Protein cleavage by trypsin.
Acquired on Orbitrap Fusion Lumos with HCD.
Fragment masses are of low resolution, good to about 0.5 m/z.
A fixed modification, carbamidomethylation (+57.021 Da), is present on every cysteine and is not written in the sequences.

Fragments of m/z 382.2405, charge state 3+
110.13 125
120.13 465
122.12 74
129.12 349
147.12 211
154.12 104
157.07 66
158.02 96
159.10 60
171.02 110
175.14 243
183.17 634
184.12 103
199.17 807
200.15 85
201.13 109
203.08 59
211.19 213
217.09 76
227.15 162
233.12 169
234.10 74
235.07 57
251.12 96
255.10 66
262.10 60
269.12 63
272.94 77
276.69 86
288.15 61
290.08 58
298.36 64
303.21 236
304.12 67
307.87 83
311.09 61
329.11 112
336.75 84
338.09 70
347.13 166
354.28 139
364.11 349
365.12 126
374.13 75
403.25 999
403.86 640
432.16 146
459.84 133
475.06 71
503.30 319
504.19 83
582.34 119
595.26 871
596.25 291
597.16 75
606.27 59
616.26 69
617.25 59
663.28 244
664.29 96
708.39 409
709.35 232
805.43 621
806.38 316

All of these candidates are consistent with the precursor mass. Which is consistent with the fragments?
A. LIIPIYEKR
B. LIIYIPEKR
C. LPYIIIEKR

Answer: A (LIIPIYEKR). Matched b and y fragment ions: 12 for A, 10 for B and 7 for C.

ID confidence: near certain, 99%
Fragment matches:
157.07,y(1)-18
158.02,y(1)-17
175.14,y(1)
199.17,a(2)
227.15,b(2)
298.36,y(4)^2+
303.21,y(2)
403.25,y(6)^2+
432.16,y(3)
459.84,y(7)^2+
595.26,y(4)
596.25,y(4) 13C
708.39,y(5)
709.35,y(5) 13C
805.43,y(6)
806.38,y(6) 13C